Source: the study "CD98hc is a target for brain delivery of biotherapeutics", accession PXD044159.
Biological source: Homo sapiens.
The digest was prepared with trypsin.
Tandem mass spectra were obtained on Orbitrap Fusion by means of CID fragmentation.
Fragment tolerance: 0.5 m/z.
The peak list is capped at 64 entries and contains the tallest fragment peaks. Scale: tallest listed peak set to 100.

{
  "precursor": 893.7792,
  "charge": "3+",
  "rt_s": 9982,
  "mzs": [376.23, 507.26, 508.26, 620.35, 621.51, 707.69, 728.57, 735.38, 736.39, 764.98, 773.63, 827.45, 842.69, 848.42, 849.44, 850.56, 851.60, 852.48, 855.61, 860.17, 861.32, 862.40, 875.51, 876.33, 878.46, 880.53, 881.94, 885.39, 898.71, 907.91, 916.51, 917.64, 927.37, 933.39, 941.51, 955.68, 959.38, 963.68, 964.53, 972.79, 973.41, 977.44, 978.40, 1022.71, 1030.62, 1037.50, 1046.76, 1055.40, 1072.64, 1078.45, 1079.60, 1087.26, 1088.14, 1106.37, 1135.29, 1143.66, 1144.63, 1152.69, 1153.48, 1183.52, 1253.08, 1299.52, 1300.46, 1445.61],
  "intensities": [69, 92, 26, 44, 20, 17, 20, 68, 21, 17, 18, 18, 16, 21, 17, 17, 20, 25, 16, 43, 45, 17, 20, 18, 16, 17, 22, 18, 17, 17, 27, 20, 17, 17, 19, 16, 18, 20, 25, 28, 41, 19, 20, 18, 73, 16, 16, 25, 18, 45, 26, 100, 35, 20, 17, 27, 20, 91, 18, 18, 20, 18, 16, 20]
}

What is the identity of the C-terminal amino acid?
Residue: lysine (K).

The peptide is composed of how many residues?
20 residues.

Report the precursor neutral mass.
The value is 2678.316 Da, the product of (m/z − 1.00728) and 3.

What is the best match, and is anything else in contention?
FVHLLDQSDQDFQEELDLMK[TMT6plex]
How sure: confident, 99%

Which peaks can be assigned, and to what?
y(1) = 376.23; y(2) = 507.26; y(2) iso1 = 508.26; y(3) = 620.35; y(3) iso1 = 621.51; y(4) = 735.38; y(4) iso1 = 736.39; y(5) = 848.42; y(12)-H2O²⁺ = 861.32; b(15)²⁺ = 916.51; b(16)²⁺ = 973.41; y(6) = 977.44; y(14)²⁺ = 978.40; b(17)²⁺ = 1030.62; b(9)-H2O = 1037.50; b(9) = 1055.40; b(18)-H2O²⁺ or b(18)-NH3²⁺ = 1078.45; b(18)²⁺ = 1087.26; b(19)-H2O²⁺ = 1143.66; b(19)²⁺ = 1152.69; b(10) = 1183.52; b(12) = 1445.61